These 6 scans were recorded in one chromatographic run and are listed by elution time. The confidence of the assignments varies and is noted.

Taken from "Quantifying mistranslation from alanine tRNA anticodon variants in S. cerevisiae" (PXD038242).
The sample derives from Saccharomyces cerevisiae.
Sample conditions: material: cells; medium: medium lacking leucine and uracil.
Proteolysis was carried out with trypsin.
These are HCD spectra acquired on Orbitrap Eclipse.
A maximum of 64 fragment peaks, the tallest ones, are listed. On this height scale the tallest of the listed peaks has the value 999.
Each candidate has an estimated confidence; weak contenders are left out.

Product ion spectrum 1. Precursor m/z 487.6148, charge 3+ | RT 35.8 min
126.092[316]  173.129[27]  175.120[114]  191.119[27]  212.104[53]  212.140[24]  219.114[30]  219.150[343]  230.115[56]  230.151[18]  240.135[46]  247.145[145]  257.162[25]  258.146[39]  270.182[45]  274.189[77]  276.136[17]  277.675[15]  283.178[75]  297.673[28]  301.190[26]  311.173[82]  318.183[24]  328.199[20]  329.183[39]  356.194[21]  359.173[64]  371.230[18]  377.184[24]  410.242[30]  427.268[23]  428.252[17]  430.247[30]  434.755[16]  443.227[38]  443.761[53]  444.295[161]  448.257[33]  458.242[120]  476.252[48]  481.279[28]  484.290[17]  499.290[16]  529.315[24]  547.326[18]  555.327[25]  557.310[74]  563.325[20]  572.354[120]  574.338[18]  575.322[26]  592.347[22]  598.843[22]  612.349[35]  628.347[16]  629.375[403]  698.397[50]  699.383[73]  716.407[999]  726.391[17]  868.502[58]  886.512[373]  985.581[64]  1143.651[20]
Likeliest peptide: VFAGTVK[Acetyl]SGQK[Acetyl]VR
Estimated confidence: strong, 90%
Runners-up: nothing close
Molecular formula: C65H109N19O19; Matched intensity: 89%; Cleavages seen: 10 of 12; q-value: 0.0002; Precursor neutral mass: 1459.823 Da
Peaks accounted for: 126.09 [Imm-K(ac)-NH3], 175.12 [y(1)], 191.12 [int FA-CO], 212.10 [int AGT-H2O], 219.11 [int FA], 219.15 [a(2)], 230.12 [int AGT], 230.15 [int K[Acetyl]S-CO], 240.14 [int K[Acetyl]S-H2O], 247.15 [b(2)], 257.16 [y(2)-NH3], 258.15 [int K[Acetyl]S], 270.18 [int VK[Acetyl]], 274.19 [y(2)], 276.14 [int FAG], 318.18 [b(3)], 329.18 [int AGTV], 356.19 [int GQK[Acetyl]], 371.23 [int TVK[Acetyl]], 377.18 [int FAGT], 427.27 [y(3)-NH3], 428.25 [int GTVK[Acetyl]], 434.76 [y(7)-H2O²⁺], 443.23 [int K[Acetyl]SGQ], 443.76 [y(7)²⁺], 444.30 [y(3)], 448.26 [a(5)], 458.24 [b(5)-H2O], 476.25 [b(5)], 484.29 [y(8)-H2O²⁺], 547.33 [a(6)], 555.33 [y(4)-NH3], 557.31 [b(6)-H2O], 563.33 [y(10)-H2O²⁺], 572.35 [y(4)], 575.32 [b(6)], 598.84 [y(11)-H2O²⁺], 612.35 [y(5)-NH3], 629.38 [y(5)], 698.40 [y(6)-H2O], 699.38 [y(6)-NH3], 716.41 [y(6)], 868.50 [y(7)-H2O], 886.51 [y(7)], 985.58 [y(8)], 1143.65 [y(10)]

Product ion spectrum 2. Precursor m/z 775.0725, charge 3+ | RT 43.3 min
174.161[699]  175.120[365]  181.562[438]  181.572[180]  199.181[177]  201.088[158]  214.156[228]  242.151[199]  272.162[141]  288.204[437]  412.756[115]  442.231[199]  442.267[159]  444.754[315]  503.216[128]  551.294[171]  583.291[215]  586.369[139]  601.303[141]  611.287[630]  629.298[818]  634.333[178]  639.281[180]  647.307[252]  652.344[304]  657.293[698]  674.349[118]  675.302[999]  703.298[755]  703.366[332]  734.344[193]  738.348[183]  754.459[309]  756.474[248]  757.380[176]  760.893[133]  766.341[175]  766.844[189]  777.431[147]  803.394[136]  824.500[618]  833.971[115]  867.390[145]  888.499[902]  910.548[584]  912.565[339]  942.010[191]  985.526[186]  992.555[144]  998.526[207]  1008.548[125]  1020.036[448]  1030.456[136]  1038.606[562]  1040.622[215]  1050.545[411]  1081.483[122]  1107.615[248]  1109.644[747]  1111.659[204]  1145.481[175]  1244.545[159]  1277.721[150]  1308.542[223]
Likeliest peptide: THAQLTPEQEQGIPK[Acetyl]SM[Oxidation]VIR selected as M+2
Estimated confidence: moderate, 70%
Runners-up: anything else (very weak, 30%)
Precursor neutral mass: 2322.196 Da (M+2 peak)
Peaks accounted for: 175.12 [y(1)], 288.20 [y(2)], 412.76 [y(7)-CH4SO²⁺], 444.75 [y(7)²⁺], 551.29 [b(5)], 634.33 [b(6)-H2O], 652.34 [b(6)], 824.50 [y(7)-CH4SO], 888.50 [y(7)]

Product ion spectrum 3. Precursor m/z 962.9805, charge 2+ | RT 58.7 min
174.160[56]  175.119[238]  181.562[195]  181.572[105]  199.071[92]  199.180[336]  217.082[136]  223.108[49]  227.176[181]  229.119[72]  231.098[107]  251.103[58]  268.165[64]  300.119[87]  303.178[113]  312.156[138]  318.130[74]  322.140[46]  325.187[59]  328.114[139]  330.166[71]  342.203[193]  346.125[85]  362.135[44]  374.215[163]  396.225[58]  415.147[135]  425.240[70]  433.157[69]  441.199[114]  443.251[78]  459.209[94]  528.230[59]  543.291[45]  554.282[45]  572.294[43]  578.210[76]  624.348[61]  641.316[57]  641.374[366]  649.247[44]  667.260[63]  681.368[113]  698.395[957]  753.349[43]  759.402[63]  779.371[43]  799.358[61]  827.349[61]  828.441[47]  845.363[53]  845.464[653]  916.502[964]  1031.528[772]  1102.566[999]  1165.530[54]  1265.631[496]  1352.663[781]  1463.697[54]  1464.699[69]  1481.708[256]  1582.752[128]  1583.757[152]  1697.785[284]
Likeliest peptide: ILDTESYADAFGPK[Acetyl]AQR selected as M+1
Estimated confidence: very strong, 99%
Runners-up: nothing close
Molecular formula: C85H130N22O29; Matched intensity: 89%; Cleavages seen: 14 of 16; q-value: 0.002; Precursor neutral mass: 1923.946 Da (M+1 peak)
Peaks accounted for: 175.12 [y(1)], 199.07 [int DT-H2O], 199.18 [a(2)], 217.08 [int DT], 223.11 [int SY-CO], 227.18 [b(2)], 229.12 [int LD], 231.10 [int TE], 251.10 [int SY], 268.17 [int PK[Acetyl]], 300.12 [int TES-H2O], 303.18 [y(2)], 312.16 [int LDT-H2O], 318.13 [int TES], 322.14 [int SYA], 325.19 [int GPK[Acetyl]], 328.11 [int DTE-H2O], 330.17 [int LDT], 342.20 [b(3)], 346.13 [int DTE], 374.22 [y(3)], 396.23 [int GPK[Acetyl]A], 425.24 [b(4)-H2O], 433.16 [int DTES], 443.25 [b(4)], 459.21 [int LDTE], 554.28 [b(5)-H2O], 572.29 [b(5)], 624.35 [y(5)-NH3], 641.32 [b(6)-H2O], 641.37 [y(5)], 681.37 [y(6)-NH3], 698.40 [y(6)], 828.44 [y(7)-NH3], 845.46 [y(7)], 916.50 [y(8)], 1031.53 [y(9)], 1102.57 [y(10)], 1265.63 [y(11)], 1352.66 [y(12)], 1463.70 [y(13)-H2O], 1464.70 [y(13)-H2O 13C], 1481.71 [y(13)], 1582.75 [y(14)], 1583.76 [y(14) 13C], 1697.79 [y(15)]

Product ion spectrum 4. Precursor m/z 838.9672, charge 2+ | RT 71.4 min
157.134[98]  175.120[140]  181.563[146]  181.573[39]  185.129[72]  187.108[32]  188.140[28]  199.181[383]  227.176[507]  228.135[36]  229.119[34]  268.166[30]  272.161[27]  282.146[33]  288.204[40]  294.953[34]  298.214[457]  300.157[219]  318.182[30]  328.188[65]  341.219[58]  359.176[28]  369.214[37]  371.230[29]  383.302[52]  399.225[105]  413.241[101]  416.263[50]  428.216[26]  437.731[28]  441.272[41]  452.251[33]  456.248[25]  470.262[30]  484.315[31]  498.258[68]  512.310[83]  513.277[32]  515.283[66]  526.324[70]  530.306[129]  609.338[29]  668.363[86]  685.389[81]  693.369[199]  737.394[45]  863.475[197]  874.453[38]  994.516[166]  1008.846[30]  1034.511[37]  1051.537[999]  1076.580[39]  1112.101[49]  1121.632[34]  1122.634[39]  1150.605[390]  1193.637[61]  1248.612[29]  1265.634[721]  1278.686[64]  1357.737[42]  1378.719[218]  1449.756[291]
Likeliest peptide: ILAIDVGMK[Acetyl]YNQIR selected as M+1
Estimated confidence: very strong, 99%
Runners-up: nothing close
Molecular formula: C75H126N20O21S; Matched intensity: 77%; Cleavages seen: 12 of 13; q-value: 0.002; Precursor neutral mass: 1675.920 Da (M+1 peak)
Peaks accounted for: 157.13 [int LA-CO], 175.12 [y(1)], 185.13 [int LA], 199.18 [a(2)], 227.18 [b(2)], 229.12 [int ID], 288.20 [y(2)], 298.21 [b(3)], 300.16 [int AID], 328.19 [int IDV], 359.18 [int GMK[Acetyl]], 399.23 [int AIDV], 413.24 [int LAID], 416.26 [y(3)], 513.28 [y(4)-NH3], 526.32 [b(5)], 530.31 [y(4)], 693.37 [y(5)], 863.48 [y(6)], 994.52 [y(7)], 1034.51 [y(8)-NH3], 1051.54 [y(8)], 1150.61 [y(9)], 1248.61 [y(10)-NH3], 1265.63 [y(10)], 1378.72 [y(11)], 1449.76 [y(12)]

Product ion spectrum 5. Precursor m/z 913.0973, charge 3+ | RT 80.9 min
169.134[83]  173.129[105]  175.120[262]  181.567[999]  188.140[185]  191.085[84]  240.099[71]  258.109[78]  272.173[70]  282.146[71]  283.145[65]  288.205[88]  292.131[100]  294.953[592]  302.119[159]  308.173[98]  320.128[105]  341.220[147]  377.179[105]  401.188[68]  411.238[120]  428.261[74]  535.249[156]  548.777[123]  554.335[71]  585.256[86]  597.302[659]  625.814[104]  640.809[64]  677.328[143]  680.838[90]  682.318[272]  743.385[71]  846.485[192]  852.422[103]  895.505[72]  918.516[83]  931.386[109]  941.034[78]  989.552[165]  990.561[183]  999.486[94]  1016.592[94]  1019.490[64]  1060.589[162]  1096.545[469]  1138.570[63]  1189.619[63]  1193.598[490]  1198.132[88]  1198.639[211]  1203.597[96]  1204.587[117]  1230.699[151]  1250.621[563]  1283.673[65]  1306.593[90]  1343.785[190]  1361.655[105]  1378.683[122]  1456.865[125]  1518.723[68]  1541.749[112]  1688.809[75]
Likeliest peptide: SMTVGDDGSVVFYQGPPFK[Acetyl]FSASDR selected as M+1
Estimated confidence: very strong, 99%
Runners-up: nothing close
Molecular formula: C122H178N30O40S; Matched intensity: 44%; Cleavages seen: 13 of 24; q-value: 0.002; Precursor neutral mass: 2736.270 Da (M+1 peak)
Peaks accounted for: 175.12 [y(1)], 191.09 [a(2)], 292.13 [a(3)], 302.12 [b(3)-H2O], 320.13 [b(3)], 377.18 [y(3)], 401.19 [b(4)-H2O], 535.25 [y(5)], 548.78 [y(9)²⁺], 597.30 [y(10)²⁺], 625.81 [y(11)²⁺], 680.84 [y(12)-H2O²⁺], 682.32 [y(6)], 852.42 [y(7)], 931.39 [b(10)-H2O], 999.49 [y(8)], 1096.55 [y(9)], 1193.60 [y(10)], 1250.62 [y(11)], 1361.66 [y(12)-NH3], 1378.68 [y(12)], 1541.75 [y(13)], 1688.81 [y(14)]

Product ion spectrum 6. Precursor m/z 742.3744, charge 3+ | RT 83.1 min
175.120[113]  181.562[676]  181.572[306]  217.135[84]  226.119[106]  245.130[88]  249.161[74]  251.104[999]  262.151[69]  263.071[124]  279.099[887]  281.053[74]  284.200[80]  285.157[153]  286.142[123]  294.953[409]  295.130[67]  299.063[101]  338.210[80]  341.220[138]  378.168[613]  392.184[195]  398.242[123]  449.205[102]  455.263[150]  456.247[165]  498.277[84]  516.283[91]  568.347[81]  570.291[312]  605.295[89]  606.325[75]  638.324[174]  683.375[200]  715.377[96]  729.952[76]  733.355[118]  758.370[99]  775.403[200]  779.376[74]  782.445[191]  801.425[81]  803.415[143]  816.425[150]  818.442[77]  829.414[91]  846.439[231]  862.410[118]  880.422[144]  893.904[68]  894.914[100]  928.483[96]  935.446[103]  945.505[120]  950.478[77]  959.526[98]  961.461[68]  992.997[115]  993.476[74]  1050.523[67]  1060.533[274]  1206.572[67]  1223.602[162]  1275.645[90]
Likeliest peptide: LK[Acetyl]FDAWFPQK[Acetyl]TAADTVM[Oxidation]R
Estimated confidence: very weak, 35%
Runners-up: anything else (moderate, 65%)
Precursor neutral mass: 2224.101 Da
Peaks accounted for: 175.12 [y(1)], 284.20 [b(2)], 606.33 [y(11)-CH4SO²⁺], 638.32 [y(11)²⁺], 715.38 [y(7)-CH4SO], 779.38 [y(7)], 803.42 [b(6)], 816.43 [y(8)-CH4SO], 862.41 [y(8)-H2O], 880.42 [y(8)], 950.48 [b(7)], 1050.52 [y(9)], 1275.65 [y(11)]